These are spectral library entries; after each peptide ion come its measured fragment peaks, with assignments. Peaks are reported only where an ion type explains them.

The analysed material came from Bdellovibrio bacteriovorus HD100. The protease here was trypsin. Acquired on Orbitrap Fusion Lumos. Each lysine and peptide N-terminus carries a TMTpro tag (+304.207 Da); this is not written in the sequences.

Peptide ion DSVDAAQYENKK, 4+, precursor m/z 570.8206
305.2143 120 intact tag
420.2403 119 b(1)
442.3137 109 y(2)^2
451.3194 357 y(1)
489.2621 52 b(2)-H2O
499.3356 389 y(3)^2
507.2722 334 b(2)
563.8567 380 y(4)^2
606.3415 219 b(3)
645.3882 511 y(5)^2
700.9067 171 y(6)-NH3^2
709.4174 167 y(6)^2
721.3691 999 b(4)
792.4045 469 b(5)
863.4402 254 b(6)
991.4992 107 b(7)
Confidence in the match: high

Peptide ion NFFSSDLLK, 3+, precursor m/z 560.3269
120.0806 373 immonium F
203.0657 30 SD internal
305.2151 111 intact tag
419.2567 306 b(1)
451.3194 999 y(1)
538.3306 121 a(2)
564.4039 599 y(2)
566.3251 812 b(2)
677.4871 34 y(3)
685.3980 74 a(3)
713.3931 370 b(3)
782.4208 55 b(4)-H2O
792.5142 34 y(4)
800.4254 105 b(4)
1002.4832 544 b(6)
1115.5675 46 b(7)
Confidence in the match: high

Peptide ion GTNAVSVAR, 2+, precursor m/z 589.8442
175.1187 855 y(1)
229.1294 236 y(2)-NH3
246.1563 150 y(2)
345.2245 130 y(3)
362.2372 110 b(1)
415.2301 125 y(4)-NH3
432.2557 151 y(4)
463.2827 122 b(2)
531.3244 141 y(5)
577.3247 499 b(3)
580.8379 235 parent-H2O^2
581.3311 197 parent-NH3^2
602.3607 188 y(6)
620.3672 119 a(4)
648.3620 999 b(4)
699.3759 130 y(7)-NH3
716.4064 145 y(7)
719.4393 108 a(5)
747.4310 536 b(5)
816.4526 517 b(6)-H2O
834.4623 741 b(6)
915.5171 211 b(7)-H2O
933.5342 119 b(7)
Confidence in the match: high

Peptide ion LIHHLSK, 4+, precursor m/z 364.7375
110.0710 999 immonium H
223.1555 43 IH-CO internal
247.1294 57 HH-CO internal
251.1500 83 IH internal
275.1243 150 HH internal
305.2138 536 intact tag
390.3036 229 a(1)
394.7501 140 y(4)^2
403.2533 75 b(4)^2
418.2977 605 b(1)
451.3192 375 y(1)
459.7958 54 b(5)^2
463.2816 92 y(5)^2
531.3804 236 b(2)
538.3522 291 y(2)
640.4460 70 a(3)
651.4359 151 y(3)
668.4400 444 b(3)
Confidence in the match: high

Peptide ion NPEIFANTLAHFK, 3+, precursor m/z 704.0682
110.0711 272 immonium H
120.0806 182 immonium F
209.1032 67 AH internal
227.1027 71 PE internal
305.2144 66 intact tag
368.2267 450 y(3)^2
403.7447 114 y(4)^2
419.2570 575 b(1)
451.3194 561 y(1)
598.3876 999 y(2)
645.3521 622 b(3)
698.3950 97 parent-NH3^3
730.4421 110 a(4)
735.4465 657 y(3)
758.4355 825 b(4)
806.4831 461 y(4)
846.4727 155 y(12)^2
905.5042 315 b(5)
919.5685 145 y(5)
976.5397 256 b(6)
1020.6150 64 y(6)
1090.5863 116 b(7)
1134.6577 83 y(7)
1173.6226 73 b(8)-H2O
1191.6290 117 b(8)
1205.6958 78 y(8)
1304.7181 80 b(9)
1352.7640 91 y(9)
1375.7546 144 b(10)
Confidence in the match: high